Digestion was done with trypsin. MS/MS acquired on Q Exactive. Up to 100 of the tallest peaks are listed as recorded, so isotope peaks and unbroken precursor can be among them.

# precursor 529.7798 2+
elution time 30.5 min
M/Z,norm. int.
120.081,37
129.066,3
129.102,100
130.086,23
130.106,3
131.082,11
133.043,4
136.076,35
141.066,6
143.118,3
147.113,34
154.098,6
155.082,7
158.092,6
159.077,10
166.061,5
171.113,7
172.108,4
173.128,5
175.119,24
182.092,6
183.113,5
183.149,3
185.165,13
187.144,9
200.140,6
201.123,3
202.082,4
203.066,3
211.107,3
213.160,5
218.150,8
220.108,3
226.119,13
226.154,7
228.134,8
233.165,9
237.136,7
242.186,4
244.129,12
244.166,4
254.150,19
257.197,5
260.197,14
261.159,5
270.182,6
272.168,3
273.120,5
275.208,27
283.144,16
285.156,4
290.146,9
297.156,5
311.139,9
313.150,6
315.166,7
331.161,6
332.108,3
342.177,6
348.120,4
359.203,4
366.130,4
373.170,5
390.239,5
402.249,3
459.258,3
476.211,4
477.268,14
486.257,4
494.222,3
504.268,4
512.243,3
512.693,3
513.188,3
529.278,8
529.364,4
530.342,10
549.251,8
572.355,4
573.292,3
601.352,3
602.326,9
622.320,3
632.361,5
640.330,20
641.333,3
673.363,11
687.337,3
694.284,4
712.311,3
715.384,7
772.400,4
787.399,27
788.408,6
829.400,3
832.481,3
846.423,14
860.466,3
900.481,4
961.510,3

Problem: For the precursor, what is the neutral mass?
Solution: Mass (neutral) 1057.545 Da, computed as (m/z − 1.00728) × 2.

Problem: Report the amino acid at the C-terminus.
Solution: K, that is, lysine.

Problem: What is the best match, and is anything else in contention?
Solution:
1) GTIFYSDKK | 0.99

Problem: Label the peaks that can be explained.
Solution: immonium F (120.08); y1-H2O (129.10); y1-NH3 (130.09); y1-H2O+i (130.11); a2 (131.08); immonium Y (136.08); b2-H2O (141.07); y1 (147.11); b2 (159.08); a3 (244.17); b3-H2O (254.15); y2-H2O (257.20); y2 (275.21); int. SDK-H2O (313.15); int. SDK (331.16); int. YSD-H2O (348.12); int. YSD (366.13); y3 (390.24); y4-H2O (459.26); y4 (477.27); int. YSDK (494.22); y5-H2O (622.32); y5 (640.33); y5+i (641.33); y6 (787.40); y6+i (788.41); y7 (900.48)

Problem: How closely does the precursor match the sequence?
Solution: The theoretical m/z is 529.7795, which gives an error of +0.6 ppm.

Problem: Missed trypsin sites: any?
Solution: 1 (after K8).

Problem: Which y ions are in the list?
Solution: y1, y2, y3, y4, y5, y6 and y7.

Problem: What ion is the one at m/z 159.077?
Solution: The ion observed at m/z 159.077 is b2. It represents the first 2 residues (GT), charge 1+.